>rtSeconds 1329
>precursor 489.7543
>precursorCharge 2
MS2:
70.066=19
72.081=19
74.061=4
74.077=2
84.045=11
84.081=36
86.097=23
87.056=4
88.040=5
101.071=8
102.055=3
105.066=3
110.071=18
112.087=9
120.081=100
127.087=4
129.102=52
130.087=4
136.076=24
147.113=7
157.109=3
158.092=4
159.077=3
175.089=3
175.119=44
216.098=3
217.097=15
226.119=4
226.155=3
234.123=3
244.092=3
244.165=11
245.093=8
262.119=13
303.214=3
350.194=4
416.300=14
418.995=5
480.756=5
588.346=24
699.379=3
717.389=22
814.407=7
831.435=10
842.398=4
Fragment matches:
m/z 84.045: immonium E-H2O
m/z 84.081: immonium K-NH3
m/z 86.097: immonium L/I
m/z 87.056: immonium N
m/z 88.040: immonium D
m/z 102.055: immonium E
m/z 112.087: immonium R-NH3
m/z 120.081: immonium F
m/z 157.109: y1-H2O
m/z 158.092: y1-NH3
m/z 175.119: y1
m/z 216.098: int(NE-CO)
m/z 234.123: a2
m/z 244.092: int(NE)
m/z 245.093: b2-NH3
m/z 262.119: b2
m/z 303.214: y2
m/z 350.194: y6-H2O++
m/z 416.300: y3
m/z 588.346: y5
m/z 699.379: y6-H2O
m/z 717.389: y6
m/z 814.407: y7-NH3
m/z 831.435: y7
ID: FNEGDIKR (confidence 0.99)
Formula: C42H67N13O14; Calculated monoisotopic mass: 977.4930 Da; Precursor error: +1.0 ppm; Explained intensity: 62%; Cleavages seen: 6 of 7; Order not shown by the fragments: G4-D5

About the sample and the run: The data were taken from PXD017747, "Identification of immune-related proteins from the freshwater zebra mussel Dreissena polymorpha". The material is from Dreissena polymorpha. Protein cleavage by trypsin. The spectra were recorded on Q Exactive HF.